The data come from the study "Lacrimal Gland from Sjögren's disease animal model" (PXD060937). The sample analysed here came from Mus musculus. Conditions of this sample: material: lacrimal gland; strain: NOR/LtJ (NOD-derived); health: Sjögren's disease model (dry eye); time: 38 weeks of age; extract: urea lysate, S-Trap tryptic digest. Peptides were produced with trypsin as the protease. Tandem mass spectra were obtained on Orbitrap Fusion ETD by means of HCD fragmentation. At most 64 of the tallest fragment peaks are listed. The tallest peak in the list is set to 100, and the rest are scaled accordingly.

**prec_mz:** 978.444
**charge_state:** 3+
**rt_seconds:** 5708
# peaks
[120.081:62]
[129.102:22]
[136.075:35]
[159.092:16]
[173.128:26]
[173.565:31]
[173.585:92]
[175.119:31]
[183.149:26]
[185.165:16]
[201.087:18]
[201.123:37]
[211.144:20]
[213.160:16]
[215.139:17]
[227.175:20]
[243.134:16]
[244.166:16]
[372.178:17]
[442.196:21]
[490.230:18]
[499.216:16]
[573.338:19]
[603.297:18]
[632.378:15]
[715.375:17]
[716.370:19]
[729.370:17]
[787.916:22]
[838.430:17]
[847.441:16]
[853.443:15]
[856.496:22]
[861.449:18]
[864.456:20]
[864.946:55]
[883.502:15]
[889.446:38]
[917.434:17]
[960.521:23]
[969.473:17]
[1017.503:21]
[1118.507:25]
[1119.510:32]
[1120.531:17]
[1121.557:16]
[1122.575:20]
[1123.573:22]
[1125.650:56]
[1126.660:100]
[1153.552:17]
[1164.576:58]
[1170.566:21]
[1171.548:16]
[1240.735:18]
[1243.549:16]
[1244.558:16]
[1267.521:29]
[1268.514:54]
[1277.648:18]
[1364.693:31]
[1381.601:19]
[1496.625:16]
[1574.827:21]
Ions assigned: y1 = 175.119, y7 = 838.430, y8 = 969.473, imm F = 120.081, imm Y = 136.075, imm W = 159.092
Suggested sequence: ALVGWNSGDGVFC[+45.9877]PGGSISNMYAMNLAR (60%)
Neutral mass: 2932.310 Da